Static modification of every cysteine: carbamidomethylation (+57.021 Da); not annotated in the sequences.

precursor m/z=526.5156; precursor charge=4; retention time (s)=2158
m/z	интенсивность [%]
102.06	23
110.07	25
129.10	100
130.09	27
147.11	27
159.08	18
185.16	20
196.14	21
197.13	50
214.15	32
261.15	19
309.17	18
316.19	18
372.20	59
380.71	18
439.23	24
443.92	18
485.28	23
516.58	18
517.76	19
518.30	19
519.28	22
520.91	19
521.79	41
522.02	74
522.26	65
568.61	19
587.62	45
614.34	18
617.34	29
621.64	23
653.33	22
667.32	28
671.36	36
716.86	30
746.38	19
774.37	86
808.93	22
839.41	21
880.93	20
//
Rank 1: QLTGGVDVERNSTEAERNK (confidence 99%)
Formula: C84H143N29O34 | Calculated monoisotopic mass: 2102.0352 Da | Bonds covered: 9 of 18 | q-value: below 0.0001 | Order not shown by the fragments: Q1-T3, G5-V6, E9-T13, A15-R17
Fragment ions: {"102.06": "Imm-E", "129.10": "y1-18", "130.09": "y1-17", "147.11": "y1", "159.08": "int(TG)", "214.15": "a2", "261.15": "y2", "309.17": "y5^2", "439.23": "b5-18", "516.58": "y13^3", "522.02": "parent-18^4", "522.26": "parent-17^4", "568.61": "y15^3", "587.62": "y16^3", "617.34": "y5", "653.33": "b7-18", "667.32": "y11^2", "716.86": "y12^2", "746.38": "y6", "774.37": "y13^2", "880.93": "y16^2"}

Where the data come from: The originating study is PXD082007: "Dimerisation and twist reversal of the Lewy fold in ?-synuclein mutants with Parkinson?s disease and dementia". The sample is from Homo sapiens. Conditions of this sample: material: brain; extract: sarkosyl-insoluble fraction; clinical group: Parkinson's disease; method: label-free LC-MS/MS, Q Exactive Plus. The peptides come from proteins digested with trypsin. Fragment ions were generated by HCD.